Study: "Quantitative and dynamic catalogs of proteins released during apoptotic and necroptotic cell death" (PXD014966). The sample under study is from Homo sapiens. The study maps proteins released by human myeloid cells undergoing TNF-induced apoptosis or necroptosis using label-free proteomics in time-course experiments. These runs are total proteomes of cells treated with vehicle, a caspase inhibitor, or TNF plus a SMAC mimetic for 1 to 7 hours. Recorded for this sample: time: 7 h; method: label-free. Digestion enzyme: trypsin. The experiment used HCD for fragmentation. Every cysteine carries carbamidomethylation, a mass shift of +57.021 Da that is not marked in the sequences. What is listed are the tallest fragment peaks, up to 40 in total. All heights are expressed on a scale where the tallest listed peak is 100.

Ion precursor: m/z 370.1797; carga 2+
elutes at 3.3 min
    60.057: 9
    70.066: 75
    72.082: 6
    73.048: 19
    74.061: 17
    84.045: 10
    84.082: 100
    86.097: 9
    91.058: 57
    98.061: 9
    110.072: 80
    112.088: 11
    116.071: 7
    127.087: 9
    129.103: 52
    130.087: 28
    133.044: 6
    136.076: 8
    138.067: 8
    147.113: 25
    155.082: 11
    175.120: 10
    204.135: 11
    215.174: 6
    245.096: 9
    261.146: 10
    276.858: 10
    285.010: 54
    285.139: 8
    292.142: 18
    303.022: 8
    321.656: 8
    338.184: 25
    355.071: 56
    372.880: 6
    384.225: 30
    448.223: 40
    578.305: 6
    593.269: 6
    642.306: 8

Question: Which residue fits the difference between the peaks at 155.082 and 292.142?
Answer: The distance between the peaks is 137.060, which fits the residue mass of histidine (H), 137.059.

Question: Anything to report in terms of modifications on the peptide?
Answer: Yes, it has oxidation on M5.

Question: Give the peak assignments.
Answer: y1 = 147.113; y2 = 204.135; y4 = 448.223; y6 = 642.306; y6 2+ = 321.656; b2 = 155.082; b3 = 292.142; y1-H2O = 129.103; y1-NH3 = 130.087; y4-CH4SO = 384.225; y6-CH4SO = 578.305; a2 = 127.087; parent-CH4SO 2+ = 338.184; imm P = 70.066; imm K-NH3 = 84.082; imm H = 110.072

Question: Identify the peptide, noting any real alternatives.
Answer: PGHPM[+15.9949]GK
ID confidence: 99%

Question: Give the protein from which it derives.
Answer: Nardilysin (NRDC, O43847), residues 336 to 342.

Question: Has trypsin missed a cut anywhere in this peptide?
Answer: There are none.

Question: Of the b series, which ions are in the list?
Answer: b2 and b3.